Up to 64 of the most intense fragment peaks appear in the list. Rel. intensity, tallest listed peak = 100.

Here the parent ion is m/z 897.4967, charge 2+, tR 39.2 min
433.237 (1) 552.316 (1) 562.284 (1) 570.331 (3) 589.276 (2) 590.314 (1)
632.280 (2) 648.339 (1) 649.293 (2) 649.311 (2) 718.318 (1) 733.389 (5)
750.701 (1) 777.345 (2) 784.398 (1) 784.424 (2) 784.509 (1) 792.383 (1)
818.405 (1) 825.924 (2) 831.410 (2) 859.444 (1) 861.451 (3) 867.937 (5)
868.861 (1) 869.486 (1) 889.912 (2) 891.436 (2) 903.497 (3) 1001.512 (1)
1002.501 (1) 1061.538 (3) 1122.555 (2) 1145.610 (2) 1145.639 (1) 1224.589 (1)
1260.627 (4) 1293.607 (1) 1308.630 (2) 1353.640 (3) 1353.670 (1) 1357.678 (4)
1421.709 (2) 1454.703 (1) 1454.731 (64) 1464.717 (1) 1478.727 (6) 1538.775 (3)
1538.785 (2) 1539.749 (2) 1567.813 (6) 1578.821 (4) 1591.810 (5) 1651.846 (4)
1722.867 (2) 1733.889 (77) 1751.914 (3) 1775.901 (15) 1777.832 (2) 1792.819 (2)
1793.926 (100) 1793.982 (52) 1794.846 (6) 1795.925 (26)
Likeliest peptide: LIIPPHLAYGEQEVSK - 90%
PTMs: none
Molecular formula: C83H132N20O24
Precursor error: +3.6 ppm
Matched intensity: 29%
Bonds covered: 7 of 15
From protein: Peptidyl-prolyl cis-trans isomerase (D1631_15770, A0A3M7TJ13)
Position in protein: 111-126
Taxon: Chryseobacterium nematophagum
Precursor neutral mass: 1792.979 Da
Stretches of unproven order: A8-E11, Q12-K16
Fragment assignments: 562.28 y10^2+, 590.31 y5, 784.51 b7, 1260.63 y11, 1357.68 y12, 1454.73 y13, 1567.81 y14, 1793.98 precursor

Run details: The sample comes from Chryseobacterium nematophagum. Recorded for this sample: material: culture supernatant (secreted proteins); time: overnight culture; extract: TCA precipitation. The digesting enzyme was trypsin. MS used: timsTOF HT.